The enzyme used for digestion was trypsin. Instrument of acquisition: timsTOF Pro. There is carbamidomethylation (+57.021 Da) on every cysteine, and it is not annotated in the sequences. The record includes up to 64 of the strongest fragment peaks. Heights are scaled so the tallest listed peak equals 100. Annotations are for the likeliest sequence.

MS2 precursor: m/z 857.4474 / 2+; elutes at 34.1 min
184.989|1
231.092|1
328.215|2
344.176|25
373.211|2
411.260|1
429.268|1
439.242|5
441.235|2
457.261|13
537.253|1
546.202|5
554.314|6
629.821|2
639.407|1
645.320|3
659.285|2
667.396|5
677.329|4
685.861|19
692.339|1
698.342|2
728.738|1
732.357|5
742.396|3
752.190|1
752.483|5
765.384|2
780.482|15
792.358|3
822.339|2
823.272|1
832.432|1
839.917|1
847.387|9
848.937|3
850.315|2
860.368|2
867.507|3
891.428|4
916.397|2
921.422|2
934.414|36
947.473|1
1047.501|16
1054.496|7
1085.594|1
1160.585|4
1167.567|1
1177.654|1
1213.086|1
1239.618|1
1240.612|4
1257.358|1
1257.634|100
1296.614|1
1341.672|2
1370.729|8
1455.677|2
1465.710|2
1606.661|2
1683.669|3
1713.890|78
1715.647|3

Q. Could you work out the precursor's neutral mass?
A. In daltons, 1712.880, from (m/z − 1.00728) × 2.

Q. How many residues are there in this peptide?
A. Number of residues: 16.

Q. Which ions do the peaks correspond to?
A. y_3 (373.21) | y_6 (645.32) | y_7 (732.36) | y_8 (847.39) | y_9 (934.41) | y_10 (1047.50) | y_11 (1160.59) | y_12 (1257.63) | y_13 (1370.73) | y_13++ (685.86) | y_14++ (742.40) | b_2 (231.09) | b_3 (344.18) | b_4 (457.26) | b_5 (554.31) | b_6 (667.40) | b_7 (780.48) | b_8 (867.51) | b_13 (1341.67) | y_9-H2O (916.40) | y_12-H2O (1239.62) | y_12-NH3 (1240.61) | a_4 (429.27) | a_7 (752.48) | precursor-NH3++ (848.94) | precursor (1713.89)

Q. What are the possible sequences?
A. TEILPLLSDSNGTPTR
Assignment confidence: 99%
Next best: none close

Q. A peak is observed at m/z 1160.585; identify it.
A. The annotation at m/z 1160.585 is y_11, which stands for the last 11 residues (LLSDSNGTPTR), charge 1+.

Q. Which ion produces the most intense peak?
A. m/z 1257.634 represents y_12, namely the last 12 residues (PLLSDSNGTPTR), charge 1+.